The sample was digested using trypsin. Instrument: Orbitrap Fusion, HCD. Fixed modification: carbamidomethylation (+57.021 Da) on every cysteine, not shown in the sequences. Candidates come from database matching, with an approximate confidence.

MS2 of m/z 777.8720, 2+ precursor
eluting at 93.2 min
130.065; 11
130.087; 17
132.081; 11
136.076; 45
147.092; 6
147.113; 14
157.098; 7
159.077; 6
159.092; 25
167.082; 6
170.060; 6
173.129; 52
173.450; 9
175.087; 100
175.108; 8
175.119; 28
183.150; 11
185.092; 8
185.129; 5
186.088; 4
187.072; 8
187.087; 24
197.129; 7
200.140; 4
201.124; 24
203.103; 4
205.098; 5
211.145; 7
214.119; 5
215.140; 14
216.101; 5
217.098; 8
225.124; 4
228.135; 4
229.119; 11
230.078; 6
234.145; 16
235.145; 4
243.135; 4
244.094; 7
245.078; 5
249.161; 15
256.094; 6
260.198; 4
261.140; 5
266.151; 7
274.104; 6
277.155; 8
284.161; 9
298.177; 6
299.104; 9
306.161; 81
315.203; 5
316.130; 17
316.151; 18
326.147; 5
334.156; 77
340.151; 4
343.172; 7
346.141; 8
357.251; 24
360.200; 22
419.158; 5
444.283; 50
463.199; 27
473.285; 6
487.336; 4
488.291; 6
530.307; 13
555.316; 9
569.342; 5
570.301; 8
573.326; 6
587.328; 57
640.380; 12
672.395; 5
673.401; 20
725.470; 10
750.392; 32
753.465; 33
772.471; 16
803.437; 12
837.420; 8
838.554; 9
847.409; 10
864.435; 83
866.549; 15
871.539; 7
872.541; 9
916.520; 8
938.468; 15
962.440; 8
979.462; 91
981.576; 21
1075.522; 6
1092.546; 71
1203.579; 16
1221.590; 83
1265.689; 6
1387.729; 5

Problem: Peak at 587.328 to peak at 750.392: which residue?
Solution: The distance between the peaks is 163.064, which fits the residue mass of tyrosine (Y), 163.063.

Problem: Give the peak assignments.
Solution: 175.119 y1 | 360.200 y3 | 473.285 y4 | 530.307 y5 | 587.328 y6 | 750.392 y7 | 864.435 y8 | 979.462 y9 | 1092.546 y10 | 1221.590 y11 | 334.156 b2 | 463.199 b3 | 343.172 y3-NH3 | 570.301 y6-NH3 | 847.409 y8-NH3 | 962.440 y9-NH3 | 1075.522 y10-NH3 | 1203.579 y11-H2O | 306.161 a2 | 186.088 int GQ | 201.124 int ID-CO | 215.140 int EI-CO | 225.124 int EI-H2O | 228.135 int GGI | 229.119 int ID | 230.078 int DN | 243.135 int EI | 316.130 int WE | 136.076 Y immonium | 159.092 W immonium

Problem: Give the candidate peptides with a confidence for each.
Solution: FWEIDNYGGIGQR
Assignment confidence: 99%
Likely also present: IIRGEALIDQSSITGEYMPIK (3+), giving 147.113 y1 | 260.198 y2 | 357.251 y3 | 488.291 y4 | 569.342 b5 | 640.380 b6 | 753.465 b7 | 837.420 y7 | 866.549 b8 | 938.468 y8 | 981.576 b9